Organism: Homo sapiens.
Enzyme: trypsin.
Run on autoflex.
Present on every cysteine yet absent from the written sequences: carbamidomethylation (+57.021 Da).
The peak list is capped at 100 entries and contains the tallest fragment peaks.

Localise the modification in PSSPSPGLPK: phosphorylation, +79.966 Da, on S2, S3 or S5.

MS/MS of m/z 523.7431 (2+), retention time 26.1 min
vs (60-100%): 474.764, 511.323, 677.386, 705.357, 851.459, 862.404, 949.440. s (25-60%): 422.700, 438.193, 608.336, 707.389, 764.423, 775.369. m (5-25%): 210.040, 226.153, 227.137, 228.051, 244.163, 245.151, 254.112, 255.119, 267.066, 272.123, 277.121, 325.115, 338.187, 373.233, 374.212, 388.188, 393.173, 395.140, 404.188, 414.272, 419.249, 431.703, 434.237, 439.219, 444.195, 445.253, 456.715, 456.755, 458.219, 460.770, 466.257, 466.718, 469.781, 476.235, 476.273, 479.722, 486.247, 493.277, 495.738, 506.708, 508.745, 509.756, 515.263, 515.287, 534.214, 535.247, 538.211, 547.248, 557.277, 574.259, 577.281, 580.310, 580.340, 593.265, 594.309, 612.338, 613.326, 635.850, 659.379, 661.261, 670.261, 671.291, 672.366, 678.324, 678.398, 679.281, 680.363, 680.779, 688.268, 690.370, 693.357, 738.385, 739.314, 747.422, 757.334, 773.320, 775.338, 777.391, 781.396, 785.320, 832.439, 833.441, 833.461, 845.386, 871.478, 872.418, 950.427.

S5 fits y7^2+ at 388.188, y6 at 678.324 and y7 at 775.369; the alternative, S3, fails to. Evidence: y8^2+ at 431.703, y7 at 775.369 and y8 at 862.404. Fits S5. Does not fit S2. It is on S5, making the peptide PSSPS(+79.97)PGLPK.

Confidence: almost certain, 99%
Identified fragments: y2-H2O = 226.153, y2-NH3 = 227.137, y2 = 244.163, b3-H2O = 254.112, b3 = 272.123, y7^2+ = 388.188, y4 = 414.272, y8-H2O^2+ = 422.700, y8^2+ = 431.703, b5-H3PO4 = 438.193, y9-NH3^2+ = 466.718, prec-H3PO4^2+ = 474.764, y5 = 511.323, b6-H3PO4 = 535.247, y6-H3PO4 = 580.340, y7-H3PO4 = 677.386, y6 = 678.324, b8-H3PO4 = 705.357, y8-H3PO4 = 764.423, y7 = 775.369, b8-H2O = 785.320, y8-NH3 = 845.386, y9-H3PO4 = 851.459, y8 = 862.404, y9 = 949.440